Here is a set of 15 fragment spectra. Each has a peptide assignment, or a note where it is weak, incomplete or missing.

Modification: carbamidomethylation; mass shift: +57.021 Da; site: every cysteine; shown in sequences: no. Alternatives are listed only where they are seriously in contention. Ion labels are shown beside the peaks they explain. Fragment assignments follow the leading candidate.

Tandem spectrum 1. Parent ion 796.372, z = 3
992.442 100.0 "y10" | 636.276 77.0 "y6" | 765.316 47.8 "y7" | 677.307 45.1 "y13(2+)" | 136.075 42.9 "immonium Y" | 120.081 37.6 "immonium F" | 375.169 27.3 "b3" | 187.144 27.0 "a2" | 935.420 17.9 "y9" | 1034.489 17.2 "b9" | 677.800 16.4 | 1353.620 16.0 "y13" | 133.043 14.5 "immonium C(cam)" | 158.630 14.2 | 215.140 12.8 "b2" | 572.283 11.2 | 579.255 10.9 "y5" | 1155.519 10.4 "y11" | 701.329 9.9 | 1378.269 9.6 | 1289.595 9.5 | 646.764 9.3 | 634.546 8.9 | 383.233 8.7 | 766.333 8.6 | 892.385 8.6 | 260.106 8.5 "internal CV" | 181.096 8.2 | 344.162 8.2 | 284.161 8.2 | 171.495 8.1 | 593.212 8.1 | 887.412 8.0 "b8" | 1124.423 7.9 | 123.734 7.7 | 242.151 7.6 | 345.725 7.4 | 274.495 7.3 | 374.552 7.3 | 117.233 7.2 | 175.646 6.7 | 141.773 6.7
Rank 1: TLCVVQEGFPTYGGLEGGAM(ox)ER
Probability correct: 90%
Modifications: oxidation on M20
Theoretical neutral mass: 2386.0933 Da
Cleavages seen: 10 of 21
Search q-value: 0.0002
Protein match: Tryptophanase (tnaA, Q8XB34)
Protein's organism: Escherichia coli

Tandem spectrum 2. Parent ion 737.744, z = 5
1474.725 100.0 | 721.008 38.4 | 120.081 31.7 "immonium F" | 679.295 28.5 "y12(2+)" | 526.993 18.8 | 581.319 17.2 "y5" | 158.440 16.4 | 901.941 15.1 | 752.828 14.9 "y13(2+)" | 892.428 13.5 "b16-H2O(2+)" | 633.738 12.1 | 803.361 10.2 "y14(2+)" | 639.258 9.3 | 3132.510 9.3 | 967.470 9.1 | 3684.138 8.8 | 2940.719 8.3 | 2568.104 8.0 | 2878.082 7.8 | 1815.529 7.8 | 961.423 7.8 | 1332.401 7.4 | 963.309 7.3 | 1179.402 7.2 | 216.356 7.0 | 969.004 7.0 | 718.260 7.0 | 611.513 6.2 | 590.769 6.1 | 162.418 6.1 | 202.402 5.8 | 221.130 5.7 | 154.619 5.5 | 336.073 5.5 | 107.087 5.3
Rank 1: ANISVHEPRQPQDIDTMFTFSM(ox)EGNNQPTAHR
Probability correct: 60%

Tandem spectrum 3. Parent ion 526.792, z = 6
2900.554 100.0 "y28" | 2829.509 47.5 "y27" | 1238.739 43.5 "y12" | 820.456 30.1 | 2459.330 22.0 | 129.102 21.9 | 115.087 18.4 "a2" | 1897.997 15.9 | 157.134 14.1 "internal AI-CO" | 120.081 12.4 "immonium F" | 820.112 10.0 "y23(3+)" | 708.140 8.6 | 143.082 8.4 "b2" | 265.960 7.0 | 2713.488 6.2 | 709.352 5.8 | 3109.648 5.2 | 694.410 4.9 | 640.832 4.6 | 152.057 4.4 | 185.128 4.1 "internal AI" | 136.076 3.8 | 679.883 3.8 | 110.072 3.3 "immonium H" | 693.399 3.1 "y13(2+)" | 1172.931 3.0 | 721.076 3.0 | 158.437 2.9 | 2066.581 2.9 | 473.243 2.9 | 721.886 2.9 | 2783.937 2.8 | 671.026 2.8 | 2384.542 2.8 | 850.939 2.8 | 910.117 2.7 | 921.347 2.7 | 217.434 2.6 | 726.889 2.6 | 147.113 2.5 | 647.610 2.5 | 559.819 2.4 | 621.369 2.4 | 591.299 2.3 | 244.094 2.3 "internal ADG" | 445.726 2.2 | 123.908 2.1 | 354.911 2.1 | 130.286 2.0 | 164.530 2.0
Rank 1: AAIADGAKPSDLNRPGHVFPLRAQAGGVLTR
Probability correct: 60%

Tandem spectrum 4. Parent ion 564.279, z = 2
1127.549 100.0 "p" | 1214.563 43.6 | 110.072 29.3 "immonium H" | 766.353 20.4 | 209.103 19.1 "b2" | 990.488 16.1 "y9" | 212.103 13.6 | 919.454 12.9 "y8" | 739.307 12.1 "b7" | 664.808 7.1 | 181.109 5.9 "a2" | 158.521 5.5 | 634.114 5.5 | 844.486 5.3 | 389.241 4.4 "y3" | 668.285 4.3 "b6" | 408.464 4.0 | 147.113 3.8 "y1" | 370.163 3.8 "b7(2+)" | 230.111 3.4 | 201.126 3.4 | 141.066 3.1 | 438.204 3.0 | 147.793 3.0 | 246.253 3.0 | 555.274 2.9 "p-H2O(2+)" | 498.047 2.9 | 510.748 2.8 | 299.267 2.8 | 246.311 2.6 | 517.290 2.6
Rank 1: HAMAQEALEK
Probability correct: 99%
Modifications: none
Theoretical neutral mass: 1126.5441 Da
Cleavages seen: 5 of 9
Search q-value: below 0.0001
Protein match: Uncharacterized ABC transporter ATP-binding protein YdcT (ydcT, P77795)
Protein's organism: Escherichia coli

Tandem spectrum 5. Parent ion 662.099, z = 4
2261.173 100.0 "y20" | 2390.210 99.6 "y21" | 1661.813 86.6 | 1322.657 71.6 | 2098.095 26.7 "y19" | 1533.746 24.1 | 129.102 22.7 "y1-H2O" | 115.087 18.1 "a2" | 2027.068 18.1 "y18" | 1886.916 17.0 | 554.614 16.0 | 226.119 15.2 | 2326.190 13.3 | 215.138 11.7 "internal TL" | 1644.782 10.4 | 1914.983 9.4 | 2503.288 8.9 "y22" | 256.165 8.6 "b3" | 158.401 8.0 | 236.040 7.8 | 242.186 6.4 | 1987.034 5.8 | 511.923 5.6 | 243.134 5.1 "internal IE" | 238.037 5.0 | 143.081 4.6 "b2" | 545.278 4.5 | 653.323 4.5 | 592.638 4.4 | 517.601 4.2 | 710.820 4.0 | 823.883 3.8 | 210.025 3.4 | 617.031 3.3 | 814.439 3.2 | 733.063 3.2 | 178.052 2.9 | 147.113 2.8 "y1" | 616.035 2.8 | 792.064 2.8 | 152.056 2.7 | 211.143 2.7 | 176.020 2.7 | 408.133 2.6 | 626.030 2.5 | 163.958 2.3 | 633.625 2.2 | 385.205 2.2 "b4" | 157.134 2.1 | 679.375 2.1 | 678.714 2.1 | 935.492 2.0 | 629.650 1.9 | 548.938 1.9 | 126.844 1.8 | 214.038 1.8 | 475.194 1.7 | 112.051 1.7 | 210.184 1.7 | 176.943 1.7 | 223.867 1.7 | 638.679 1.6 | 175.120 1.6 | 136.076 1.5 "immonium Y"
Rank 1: AAIEYAIANDRDSVTLVHKGNIM(ox)K
Probability correct: 90%
Modifications: oxidation on M23
Theoretical neutral mass: 2644.3643 Da
Cleavages seen: 6 of 23
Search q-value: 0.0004
Protein match: Isocitrate dehydrogenase [NADP] (icd, P08200)
Protein's organism: Escherichia coli

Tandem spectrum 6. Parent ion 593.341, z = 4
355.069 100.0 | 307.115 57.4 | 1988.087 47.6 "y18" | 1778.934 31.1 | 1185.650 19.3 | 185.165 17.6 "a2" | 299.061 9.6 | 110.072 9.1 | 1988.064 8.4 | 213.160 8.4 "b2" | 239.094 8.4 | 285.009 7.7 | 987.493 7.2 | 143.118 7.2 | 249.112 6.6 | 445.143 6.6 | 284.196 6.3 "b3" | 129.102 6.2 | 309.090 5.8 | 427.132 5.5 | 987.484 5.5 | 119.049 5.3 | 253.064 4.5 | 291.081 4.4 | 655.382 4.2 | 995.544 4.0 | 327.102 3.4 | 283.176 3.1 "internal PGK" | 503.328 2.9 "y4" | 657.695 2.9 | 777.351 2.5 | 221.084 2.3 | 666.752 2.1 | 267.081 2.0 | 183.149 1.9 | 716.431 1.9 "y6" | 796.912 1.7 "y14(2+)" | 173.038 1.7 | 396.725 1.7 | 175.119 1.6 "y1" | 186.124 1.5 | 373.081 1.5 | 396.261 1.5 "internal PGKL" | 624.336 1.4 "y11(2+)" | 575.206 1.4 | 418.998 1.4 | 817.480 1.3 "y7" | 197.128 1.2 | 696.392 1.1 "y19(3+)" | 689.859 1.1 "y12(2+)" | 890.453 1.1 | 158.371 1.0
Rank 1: VIAVPGKLTLMSDDLTNVTVKR
Probability correct: 90%
Modifications: none
Theoretical neutral mass: 2369.3352 Da
Cleavages seen: 10 of 21
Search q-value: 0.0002
Protein match: Uncharacterized lipoprotein YedD (yedD, P31063)
Protein's organism: Escherichia coli

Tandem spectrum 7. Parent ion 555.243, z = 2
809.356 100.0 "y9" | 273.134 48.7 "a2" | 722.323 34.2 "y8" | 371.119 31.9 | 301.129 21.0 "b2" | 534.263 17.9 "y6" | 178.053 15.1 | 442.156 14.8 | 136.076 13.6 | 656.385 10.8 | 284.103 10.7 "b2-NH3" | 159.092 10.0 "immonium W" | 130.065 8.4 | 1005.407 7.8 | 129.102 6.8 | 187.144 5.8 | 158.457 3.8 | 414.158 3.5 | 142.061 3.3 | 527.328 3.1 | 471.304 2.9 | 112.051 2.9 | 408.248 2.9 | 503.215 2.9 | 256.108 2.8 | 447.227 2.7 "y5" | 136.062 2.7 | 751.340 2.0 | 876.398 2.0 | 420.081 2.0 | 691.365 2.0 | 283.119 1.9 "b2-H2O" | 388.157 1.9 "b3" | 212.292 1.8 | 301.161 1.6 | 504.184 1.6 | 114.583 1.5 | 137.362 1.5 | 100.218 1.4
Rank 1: NWSGMSASGGR
Probability correct: 90%
Modifications: none
Theoretical neutral mass: 1108.4720 Da
Cleavages seen: 4 of 10
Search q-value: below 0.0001
Protein match: Mechanosensing system component YbdG (ybdG, P0AAT4)
Protein's organism: Escherichia coli

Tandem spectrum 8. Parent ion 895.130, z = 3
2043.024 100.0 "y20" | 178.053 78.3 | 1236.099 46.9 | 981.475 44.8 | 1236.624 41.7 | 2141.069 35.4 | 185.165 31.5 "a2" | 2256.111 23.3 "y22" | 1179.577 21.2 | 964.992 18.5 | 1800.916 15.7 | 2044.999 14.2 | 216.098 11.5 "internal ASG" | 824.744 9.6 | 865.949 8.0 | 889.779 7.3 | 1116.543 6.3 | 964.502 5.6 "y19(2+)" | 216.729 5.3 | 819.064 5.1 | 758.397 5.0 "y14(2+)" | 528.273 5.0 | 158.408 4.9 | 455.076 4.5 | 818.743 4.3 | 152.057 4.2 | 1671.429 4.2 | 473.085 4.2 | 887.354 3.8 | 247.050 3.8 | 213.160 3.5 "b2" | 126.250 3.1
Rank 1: LVNTNVDQAAAASGRVPGDSEVKQTR
Probability correct: 60%

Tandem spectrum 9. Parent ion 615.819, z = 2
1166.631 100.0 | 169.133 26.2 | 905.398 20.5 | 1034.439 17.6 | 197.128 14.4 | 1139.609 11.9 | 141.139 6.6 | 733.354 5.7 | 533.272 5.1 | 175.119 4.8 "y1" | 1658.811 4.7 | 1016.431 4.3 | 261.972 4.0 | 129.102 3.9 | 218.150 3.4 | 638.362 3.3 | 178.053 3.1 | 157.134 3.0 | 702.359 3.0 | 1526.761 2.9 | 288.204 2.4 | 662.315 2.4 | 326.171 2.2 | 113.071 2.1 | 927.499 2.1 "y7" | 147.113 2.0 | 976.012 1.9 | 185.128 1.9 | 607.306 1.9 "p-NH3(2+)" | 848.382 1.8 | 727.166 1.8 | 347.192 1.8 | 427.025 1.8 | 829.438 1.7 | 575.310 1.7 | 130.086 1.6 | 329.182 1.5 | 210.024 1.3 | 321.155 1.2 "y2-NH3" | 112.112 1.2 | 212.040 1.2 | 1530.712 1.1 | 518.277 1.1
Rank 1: M(ox)RLEFSIYR
Probability correct: 90%
Modifications: oxidation on M1
Theoretical neutral mass: 1229.6227 Da
Cleavages seen: 2 of 8
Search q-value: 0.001
Protein match: Succinate dehydrogenase iron-sulfur subunit (sdhB, P07014)
Protein's organism: Escherichia coli

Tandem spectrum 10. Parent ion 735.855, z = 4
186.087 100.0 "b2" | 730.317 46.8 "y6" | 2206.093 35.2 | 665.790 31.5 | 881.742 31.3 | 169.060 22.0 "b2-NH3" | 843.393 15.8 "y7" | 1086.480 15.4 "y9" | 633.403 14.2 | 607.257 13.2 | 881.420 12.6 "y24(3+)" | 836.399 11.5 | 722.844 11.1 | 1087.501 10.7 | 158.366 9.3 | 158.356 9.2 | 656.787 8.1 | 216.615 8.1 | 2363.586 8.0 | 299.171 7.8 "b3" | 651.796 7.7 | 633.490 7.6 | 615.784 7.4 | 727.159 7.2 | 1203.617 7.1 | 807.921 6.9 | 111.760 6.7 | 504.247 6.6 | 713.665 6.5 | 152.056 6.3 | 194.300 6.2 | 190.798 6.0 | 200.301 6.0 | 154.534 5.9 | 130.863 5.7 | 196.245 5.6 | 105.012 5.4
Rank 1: ANLPGYLGNCHSSGTVILDQLGEEHMK
Probability correct: 60%

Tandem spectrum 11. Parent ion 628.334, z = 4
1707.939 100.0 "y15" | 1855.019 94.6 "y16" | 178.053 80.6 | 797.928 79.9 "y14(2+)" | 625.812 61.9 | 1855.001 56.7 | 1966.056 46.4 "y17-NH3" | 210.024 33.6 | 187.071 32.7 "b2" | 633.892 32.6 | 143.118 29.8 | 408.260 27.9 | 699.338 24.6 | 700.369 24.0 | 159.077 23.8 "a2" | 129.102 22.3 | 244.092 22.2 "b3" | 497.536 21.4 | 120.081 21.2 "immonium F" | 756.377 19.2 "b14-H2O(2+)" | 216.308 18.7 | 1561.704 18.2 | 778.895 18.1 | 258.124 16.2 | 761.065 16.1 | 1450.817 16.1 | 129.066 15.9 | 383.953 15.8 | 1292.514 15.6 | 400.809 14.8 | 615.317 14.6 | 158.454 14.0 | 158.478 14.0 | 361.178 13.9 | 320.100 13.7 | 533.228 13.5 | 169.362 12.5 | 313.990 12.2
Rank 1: GEGLGNQFLTNIRETEAIGHVVR
Probability correct: 60%

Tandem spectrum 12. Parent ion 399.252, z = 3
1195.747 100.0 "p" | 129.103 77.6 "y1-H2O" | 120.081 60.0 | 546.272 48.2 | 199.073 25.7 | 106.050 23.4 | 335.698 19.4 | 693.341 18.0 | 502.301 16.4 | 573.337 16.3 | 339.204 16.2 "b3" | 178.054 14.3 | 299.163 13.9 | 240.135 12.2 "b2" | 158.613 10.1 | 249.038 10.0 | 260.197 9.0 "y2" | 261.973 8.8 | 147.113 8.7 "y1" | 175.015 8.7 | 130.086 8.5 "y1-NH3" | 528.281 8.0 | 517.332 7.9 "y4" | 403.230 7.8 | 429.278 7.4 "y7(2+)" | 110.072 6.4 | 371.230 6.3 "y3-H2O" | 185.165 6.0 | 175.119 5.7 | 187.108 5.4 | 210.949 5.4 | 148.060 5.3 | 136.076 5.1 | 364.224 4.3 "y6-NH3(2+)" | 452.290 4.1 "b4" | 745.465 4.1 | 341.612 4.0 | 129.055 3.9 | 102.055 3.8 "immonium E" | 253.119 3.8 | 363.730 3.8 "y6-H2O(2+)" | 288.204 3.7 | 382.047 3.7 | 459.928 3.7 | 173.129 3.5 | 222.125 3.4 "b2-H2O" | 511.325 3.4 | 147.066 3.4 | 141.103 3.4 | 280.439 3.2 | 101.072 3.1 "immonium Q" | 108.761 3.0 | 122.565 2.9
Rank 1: (pyro)-QKVIQVKEIK
Probability correct: 90%
Modifications: cyclisation to pyroglutamate on the N-terminus
Theoretical neutral mass: 1194.7336 Da
Cleavages seen: 6 of 9
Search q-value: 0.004
Protein match: Translation initiation factor IF-3 (infC, P0A709)
Protein's organism: Escherichia coli

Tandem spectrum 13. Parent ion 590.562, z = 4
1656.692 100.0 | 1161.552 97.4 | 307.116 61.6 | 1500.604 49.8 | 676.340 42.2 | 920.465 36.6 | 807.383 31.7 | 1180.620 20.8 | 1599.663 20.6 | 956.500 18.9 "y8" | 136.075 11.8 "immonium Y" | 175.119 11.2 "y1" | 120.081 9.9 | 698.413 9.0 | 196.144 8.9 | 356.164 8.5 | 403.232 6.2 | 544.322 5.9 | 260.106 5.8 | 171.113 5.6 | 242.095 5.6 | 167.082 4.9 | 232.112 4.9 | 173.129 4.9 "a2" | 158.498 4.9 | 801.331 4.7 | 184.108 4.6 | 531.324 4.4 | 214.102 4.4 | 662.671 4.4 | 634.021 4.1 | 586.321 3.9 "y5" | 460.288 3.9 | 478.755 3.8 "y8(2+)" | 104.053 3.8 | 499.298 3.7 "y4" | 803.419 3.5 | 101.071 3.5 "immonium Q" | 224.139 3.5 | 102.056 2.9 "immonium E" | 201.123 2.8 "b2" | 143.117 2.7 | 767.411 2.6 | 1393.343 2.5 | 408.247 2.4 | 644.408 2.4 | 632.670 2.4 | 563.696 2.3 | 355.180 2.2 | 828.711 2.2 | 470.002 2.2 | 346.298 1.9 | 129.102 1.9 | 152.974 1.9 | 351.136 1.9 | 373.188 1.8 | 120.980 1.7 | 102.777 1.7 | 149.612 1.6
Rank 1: TVVADGVGQGYKEVQEISPNLR
Probability correct: 60%

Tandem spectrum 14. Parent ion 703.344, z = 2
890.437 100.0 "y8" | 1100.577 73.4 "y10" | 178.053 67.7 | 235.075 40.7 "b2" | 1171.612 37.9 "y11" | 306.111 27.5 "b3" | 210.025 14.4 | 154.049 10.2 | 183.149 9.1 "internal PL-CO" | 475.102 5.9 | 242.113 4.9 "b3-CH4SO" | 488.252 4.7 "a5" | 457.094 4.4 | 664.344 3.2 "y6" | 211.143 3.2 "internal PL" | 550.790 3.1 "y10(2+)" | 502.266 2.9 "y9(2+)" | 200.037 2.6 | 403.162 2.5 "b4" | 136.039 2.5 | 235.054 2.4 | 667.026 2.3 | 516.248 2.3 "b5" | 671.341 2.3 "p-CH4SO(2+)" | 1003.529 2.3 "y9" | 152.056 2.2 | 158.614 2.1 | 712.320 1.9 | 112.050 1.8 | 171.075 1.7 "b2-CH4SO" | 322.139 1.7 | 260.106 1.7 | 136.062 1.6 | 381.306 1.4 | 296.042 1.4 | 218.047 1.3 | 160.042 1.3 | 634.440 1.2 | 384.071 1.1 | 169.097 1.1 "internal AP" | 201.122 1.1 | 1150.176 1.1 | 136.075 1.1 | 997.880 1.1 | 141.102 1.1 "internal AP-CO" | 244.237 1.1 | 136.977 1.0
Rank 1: SM(ox)APLPEMVATSR
Probability correct: 90%
Modifications: oxidation on M2
Theoretical neutral mass: 1404.6741 Da
Cleavages seen: 5 of 12
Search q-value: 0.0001
Protein match: Methyl-accepting chemotaxis protein II (tar, P07017)
Protein's organism: Escherichia coli

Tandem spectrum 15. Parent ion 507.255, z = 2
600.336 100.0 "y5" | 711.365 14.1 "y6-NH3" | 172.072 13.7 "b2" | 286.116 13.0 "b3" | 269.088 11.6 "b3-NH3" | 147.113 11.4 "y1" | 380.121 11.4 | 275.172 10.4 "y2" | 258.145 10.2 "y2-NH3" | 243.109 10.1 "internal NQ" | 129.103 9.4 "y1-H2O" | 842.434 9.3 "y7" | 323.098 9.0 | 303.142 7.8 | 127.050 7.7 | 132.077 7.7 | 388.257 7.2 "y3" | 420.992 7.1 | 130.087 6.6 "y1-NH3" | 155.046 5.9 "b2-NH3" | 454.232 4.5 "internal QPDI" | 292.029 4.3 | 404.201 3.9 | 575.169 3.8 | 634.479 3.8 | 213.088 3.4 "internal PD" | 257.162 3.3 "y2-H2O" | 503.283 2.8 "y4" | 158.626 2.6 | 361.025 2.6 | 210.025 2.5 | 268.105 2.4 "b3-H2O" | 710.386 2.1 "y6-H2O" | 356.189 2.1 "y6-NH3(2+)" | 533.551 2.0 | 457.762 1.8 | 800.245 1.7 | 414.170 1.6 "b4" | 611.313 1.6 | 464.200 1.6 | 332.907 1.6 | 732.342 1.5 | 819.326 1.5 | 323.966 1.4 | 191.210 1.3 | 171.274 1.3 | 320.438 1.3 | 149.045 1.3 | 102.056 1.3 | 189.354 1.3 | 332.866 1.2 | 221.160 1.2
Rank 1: GNNQPDIQK
Probability correct: 99%
Modifications: none
Theoretical neutral mass: 1012.4938 Da
Cleavages seen: 7 of 8
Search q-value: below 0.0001
Protein match: Outer membrane protein Slp (slp, P37194)
Protein's organism: Escherichia coli

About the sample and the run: The biological material was derived from Escherichia coli. Digest: trypsin. Analysis was carried out on Q Exactive Plus. Peaks come from MaxQuant's processed lists, in which most multiply charged fragments are given as 1+.